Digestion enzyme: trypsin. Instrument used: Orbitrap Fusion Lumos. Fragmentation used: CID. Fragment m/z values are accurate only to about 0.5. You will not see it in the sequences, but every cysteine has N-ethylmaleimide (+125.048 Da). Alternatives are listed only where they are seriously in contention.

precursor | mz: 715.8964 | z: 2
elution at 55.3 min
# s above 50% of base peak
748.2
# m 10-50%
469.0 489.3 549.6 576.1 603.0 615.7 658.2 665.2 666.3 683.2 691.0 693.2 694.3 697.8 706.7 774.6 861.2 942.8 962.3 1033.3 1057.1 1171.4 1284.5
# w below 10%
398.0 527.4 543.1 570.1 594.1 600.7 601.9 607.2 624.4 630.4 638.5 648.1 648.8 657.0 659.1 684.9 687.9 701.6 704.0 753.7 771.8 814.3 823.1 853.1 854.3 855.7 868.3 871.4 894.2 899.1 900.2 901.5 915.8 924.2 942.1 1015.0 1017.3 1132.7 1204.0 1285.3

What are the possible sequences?
NIAVATLGDSTQLK
ID confidence: firm

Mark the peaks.
576.1 y5; 748.2 y7; 861.2 y8; 962.3 y9; 1033.3 y10; 398.0 b4; 469.0 b5; 570.1 b6; 683.2 b7; 1171.4 b12; 1284.5 b13; 665.2 b7-H2O; 924.2 b10-H2O; 706.7 precursor-H2O^2; 666.3 b7-H2O isotope

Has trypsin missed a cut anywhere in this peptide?
None present.